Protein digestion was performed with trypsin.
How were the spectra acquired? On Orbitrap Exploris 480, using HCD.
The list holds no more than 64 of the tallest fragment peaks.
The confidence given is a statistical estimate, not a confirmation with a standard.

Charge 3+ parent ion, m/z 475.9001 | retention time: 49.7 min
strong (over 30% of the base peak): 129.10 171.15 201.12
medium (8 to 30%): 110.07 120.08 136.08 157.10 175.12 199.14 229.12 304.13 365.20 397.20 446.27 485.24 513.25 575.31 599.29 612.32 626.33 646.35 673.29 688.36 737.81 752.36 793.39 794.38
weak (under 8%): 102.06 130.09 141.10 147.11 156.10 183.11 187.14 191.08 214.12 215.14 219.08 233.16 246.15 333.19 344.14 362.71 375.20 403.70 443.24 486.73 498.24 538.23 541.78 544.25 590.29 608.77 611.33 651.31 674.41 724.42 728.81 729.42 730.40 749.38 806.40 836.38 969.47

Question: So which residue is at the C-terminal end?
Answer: Arginine, R.

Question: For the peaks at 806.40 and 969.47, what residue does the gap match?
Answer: Delta = 163.07; match: tyrosine (Y) (residue mass 163.06).

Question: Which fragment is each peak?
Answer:
| m/z | ion |
|---|---|
| 201.12 | a(2) |
| 599.29 | y(10)^2+ |
| 229.12 | b(2) |
| 485.24 | y(8)^2+ |
| 175.12 | y(1) |
| 513.25 | y(4) |
| 136.08 | imm Y |
| 110.07 | imm H |
| 612.32 | y(5) |
| 403.70 | y(7)^2+ |
| 806.40 | y(7) |
| 541.78 | y(9)^2+ |
| 749.38 | y(6) |
| 344.14 | b(3) |
| 375.20 | y(6)^2+ |
| 969.47 | y(8) |

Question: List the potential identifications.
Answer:
  DIDIYGHVHNSR - 99%
Probably mixed in: GVM[+15.9949]AELTGR [z=2] - b(2) 157.10, b(3) 304.13, y(3) 333.19, y(4) 446.27, y(5) 575.31, y(6) 646.35, y(7) 793.39